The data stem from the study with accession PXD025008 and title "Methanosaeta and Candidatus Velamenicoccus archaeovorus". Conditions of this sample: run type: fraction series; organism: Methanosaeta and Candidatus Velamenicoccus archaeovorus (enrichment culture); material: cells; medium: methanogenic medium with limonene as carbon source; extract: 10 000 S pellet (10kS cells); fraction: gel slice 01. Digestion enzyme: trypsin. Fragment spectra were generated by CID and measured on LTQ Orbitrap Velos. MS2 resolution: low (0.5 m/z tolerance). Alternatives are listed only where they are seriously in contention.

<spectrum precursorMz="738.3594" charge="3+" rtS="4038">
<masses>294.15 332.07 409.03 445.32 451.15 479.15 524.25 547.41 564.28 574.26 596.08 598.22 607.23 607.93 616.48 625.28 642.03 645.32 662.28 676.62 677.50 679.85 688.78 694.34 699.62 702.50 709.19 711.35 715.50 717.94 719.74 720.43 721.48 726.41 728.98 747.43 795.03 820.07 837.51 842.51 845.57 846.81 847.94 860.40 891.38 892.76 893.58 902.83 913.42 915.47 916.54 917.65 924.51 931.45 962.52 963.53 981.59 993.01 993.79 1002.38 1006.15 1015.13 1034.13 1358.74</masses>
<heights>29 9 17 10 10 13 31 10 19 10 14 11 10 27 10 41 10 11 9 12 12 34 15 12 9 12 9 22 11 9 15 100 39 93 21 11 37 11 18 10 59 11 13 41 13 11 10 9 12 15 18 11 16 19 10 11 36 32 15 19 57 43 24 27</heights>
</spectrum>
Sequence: ALSGSEAMIAATEGSVITDDFK - near certain
PTMs: none
Chemical formula: C94H153N23O36S
Precursor mass error: -0.3 ppm
Share of listed intensity explained: 45%
Bond coverage: 12 of 21
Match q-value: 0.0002
Measured neutral mass: 2212.056 Da
Stretches of unproven order: A1-L2, S3-M8, T12-E13, V16-I17
Fragment annotation: 294.15 = y2, 524.25 = y4, 625.28 = y5, 837.51 = y7, 924.51 = y8, 981.59 = y9, 642.03 = y12(2+), 1015.13 = y20(2+), 747.43 = b8, 860.40 = b9, 931.45 = b10, 1002.38 = b11, 645.32 = b14(2+), 688.78 = b15(2+), 795.03 = b17(2+), 845.57 = b18(2+), 1034.13 = b21(2+), 607.23 = y5-H2O, 1006.15 = y20-H2O(2+), 913.42 = b10-H2O, 607.93 = b13-H2O(2+), 679.85 = b15-H2O(2+)